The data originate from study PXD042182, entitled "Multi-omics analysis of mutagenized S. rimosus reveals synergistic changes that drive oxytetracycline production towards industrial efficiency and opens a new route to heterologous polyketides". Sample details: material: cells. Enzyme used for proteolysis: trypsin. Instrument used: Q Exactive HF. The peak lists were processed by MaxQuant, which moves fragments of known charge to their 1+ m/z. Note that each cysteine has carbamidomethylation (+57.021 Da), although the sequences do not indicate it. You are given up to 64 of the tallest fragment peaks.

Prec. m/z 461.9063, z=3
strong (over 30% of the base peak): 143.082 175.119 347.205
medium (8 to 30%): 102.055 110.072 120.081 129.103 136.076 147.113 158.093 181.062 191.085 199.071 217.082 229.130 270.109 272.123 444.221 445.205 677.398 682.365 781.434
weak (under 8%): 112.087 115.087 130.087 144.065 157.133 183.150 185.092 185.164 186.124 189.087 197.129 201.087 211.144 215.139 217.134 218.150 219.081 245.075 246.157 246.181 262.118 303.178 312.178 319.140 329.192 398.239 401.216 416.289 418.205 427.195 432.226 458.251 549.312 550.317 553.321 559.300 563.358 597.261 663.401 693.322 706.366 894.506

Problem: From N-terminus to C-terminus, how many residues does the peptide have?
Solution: Its length is 12 residues.

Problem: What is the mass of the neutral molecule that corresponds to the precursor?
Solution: It comes to 1382.697 Da, via (m/z − 1.00728) × 3.

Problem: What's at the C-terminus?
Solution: Arginine (R)

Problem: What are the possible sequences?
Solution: SMAAELVEQIHR - 0.99

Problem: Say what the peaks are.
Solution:
175.119	y1
110.072	imm. H
682.365	y5
781.434	y6
158.093	y1-NH3
191.085	a2
272.123	int(AAE)
102.055	imm. E
219.081	b2
112.087	imm. R-NH3
553.321	y4
312.178	y2

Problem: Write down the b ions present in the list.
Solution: b2.

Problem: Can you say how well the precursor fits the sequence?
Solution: The m/z should be 461.9065 in theory, so the error is -0.4 ppm.

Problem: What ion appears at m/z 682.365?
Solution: The peak at m/z 682.365 is assigned to y5, which represents the last 5 residues (EQIHR), charge 1+.

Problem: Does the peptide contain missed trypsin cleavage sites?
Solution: The peptide contains none.